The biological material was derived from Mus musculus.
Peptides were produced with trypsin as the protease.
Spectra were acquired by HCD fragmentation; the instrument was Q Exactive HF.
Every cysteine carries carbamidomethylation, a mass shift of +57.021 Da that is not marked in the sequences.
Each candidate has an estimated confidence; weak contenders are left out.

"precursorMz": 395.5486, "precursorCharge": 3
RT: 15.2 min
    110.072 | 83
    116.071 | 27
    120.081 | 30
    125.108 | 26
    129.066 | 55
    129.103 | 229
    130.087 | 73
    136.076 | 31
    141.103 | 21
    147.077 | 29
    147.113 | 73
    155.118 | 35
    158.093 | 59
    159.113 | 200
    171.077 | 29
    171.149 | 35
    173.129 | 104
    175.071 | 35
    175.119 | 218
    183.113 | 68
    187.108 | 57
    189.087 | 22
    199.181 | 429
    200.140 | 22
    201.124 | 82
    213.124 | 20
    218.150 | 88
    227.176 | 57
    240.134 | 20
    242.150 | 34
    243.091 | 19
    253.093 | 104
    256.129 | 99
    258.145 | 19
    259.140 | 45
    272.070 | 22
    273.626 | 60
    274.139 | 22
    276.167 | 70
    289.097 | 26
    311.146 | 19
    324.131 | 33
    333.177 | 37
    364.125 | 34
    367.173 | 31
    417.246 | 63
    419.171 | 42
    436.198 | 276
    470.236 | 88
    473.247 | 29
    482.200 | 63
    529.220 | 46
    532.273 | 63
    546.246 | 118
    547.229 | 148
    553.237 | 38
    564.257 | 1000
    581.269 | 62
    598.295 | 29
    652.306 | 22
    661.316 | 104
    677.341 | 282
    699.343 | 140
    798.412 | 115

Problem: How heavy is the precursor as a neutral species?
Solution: 1183.624 Da, obtained as 3 × (m/z − 1.00728).

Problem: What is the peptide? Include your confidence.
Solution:
1) LSSVVTQHDAK (almost certain, 99%)

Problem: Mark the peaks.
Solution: y1 +K = 147.113, y2 +A = 218.150, y3 +D = 333.177, y4 +H = 470.236, y5 +Q = 598.295, y6 +T = 699.343, y7 +V = 798.412, b2 +LS = 201.124, y1-H2O = 129.103, y1-NH3 = 130.087, y2-H2O = 200.140, y5-NH3 = 581.269, b2-H2O = 183.113, a2 = 173.129, H immonium = 110.072

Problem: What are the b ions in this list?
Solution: b2.

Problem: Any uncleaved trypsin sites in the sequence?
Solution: No site was missed.